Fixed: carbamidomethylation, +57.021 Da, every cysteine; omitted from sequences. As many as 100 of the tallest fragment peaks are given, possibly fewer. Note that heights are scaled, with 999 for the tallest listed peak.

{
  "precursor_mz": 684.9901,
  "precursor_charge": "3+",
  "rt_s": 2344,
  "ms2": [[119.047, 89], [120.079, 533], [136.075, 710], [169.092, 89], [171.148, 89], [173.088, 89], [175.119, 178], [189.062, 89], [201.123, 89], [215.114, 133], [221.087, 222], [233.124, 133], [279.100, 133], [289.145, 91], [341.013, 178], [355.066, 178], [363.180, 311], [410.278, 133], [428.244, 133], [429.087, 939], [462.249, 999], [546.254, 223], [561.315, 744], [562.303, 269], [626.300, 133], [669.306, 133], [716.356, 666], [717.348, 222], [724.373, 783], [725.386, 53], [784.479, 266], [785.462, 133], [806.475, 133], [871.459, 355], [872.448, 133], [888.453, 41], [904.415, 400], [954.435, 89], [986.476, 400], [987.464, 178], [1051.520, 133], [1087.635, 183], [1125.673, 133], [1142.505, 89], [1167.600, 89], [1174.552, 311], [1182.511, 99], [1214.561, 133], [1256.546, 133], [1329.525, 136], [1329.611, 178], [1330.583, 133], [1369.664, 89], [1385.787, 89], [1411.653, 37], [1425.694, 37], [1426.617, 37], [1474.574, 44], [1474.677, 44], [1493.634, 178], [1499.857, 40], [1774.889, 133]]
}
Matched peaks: 175.119: y1; 363.180: y3; 462.249: y4; 561.315: y5; 724.373: y6; 871.459: y7; 986.476: y8; 1174.552: y10; 669.306: y11++; 1774.889: y16; 279.100: b2; 546.254: b5; 716.356: b7; 1182.511: b11; 215.114: y2-NH3; 120.079: F immonium; 136.075: Y immonium
Matches: {"YDPGIGIYGMDFYVVMGR": 0.99}
PTMs: none
Cleavages seen: 11 of 17
Residues whose order the peaks leave open: Y1-D2, P3-I5, G6-I7, G9-M10, M16-G17

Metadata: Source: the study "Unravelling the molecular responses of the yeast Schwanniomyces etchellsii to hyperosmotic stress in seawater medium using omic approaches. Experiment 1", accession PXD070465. Schwanniomyces etchellsii was grown in freshwater-based (YPD) or seawater-based (SW-YPD) medium and sampled at different growth stages. Proteomes were compared to find molecular features behind its halotolerance. Sample details: organism: Schwanniomyces etchellsii; strain: CECT 11406; material: yeast cells. The protease used was trypsin. Acquired on TripleTOF 6600+.